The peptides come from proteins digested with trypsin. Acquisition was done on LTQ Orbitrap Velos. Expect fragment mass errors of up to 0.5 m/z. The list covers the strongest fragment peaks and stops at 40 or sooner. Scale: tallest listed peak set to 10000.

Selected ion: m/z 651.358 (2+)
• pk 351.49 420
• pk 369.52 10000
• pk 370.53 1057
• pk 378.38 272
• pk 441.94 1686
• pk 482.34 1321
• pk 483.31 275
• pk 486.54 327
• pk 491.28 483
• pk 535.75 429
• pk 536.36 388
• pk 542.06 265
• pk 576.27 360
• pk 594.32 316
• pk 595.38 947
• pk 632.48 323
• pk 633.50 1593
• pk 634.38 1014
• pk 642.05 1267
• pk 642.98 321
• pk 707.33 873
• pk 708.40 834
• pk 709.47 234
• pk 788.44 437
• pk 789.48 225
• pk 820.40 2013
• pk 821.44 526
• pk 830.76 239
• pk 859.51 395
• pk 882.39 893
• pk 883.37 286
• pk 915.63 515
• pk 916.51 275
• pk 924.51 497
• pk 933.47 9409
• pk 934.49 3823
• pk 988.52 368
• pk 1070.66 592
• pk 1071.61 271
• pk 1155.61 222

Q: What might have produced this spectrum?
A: DYVSEIIIPPR (prob. 0.99)

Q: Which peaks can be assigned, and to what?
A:
ion	m/z
y4	482.34
y4 M+1	483.31
b5-18	576.27
b5	594.32
y5	595.38
p-18(2+)	642.05
b6	707.33
b7	820.40
b7 M+1	821.44
y8	924.51
b8	933.47
b8 M+1	934.49

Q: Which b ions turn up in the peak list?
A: b5, b6, b7 and b8.

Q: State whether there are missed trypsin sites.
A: Count: 0.

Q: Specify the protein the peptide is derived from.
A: Uncharacterized transporter sll0640 (sll0640, P72958), residues 228 to 238.